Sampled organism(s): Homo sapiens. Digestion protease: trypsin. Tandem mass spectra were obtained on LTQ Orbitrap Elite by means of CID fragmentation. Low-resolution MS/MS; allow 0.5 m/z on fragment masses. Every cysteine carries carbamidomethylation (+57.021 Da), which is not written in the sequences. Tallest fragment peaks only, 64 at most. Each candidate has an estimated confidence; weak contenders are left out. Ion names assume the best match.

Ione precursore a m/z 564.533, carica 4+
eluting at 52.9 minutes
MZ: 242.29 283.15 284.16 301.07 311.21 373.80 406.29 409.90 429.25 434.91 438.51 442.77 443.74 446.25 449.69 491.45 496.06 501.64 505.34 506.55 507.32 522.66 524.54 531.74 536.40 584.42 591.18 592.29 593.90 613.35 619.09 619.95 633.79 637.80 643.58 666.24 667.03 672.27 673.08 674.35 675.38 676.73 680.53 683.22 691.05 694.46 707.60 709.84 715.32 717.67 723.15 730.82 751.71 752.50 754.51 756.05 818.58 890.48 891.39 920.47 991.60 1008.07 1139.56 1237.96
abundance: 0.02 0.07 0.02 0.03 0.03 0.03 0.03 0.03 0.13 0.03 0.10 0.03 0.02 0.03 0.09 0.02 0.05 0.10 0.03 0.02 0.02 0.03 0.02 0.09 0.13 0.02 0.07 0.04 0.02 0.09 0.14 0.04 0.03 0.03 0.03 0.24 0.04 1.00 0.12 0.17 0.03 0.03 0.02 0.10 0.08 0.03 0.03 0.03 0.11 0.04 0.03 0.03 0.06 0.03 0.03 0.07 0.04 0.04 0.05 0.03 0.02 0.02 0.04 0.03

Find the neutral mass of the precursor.
2254.103 Da, calculated as (m/z − 1.00728) × 4.

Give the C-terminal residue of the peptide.
Arginine (R)

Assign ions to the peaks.
- 242.29: b2
- 311.21: b3-H2O
- 438.51: y7²⁺
- 449.69: y11-H2O³⁺
- 501.64: y12³⁺ or b8-H2O²⁺
- 536.40: y9-H2O²⁺
- 591.18: b5
- 619.09: y10²⁺
- 672.27: y16³⁺
- 683.22: y11²⁺
- 691.05: b11²⁺
- 754.51: b6
- 890.48: y14²⁺
- 891.39: b7
- 920.47: b15²⁺

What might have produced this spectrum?
LKSFDYHQFVDETNDKIR (confidence 99%)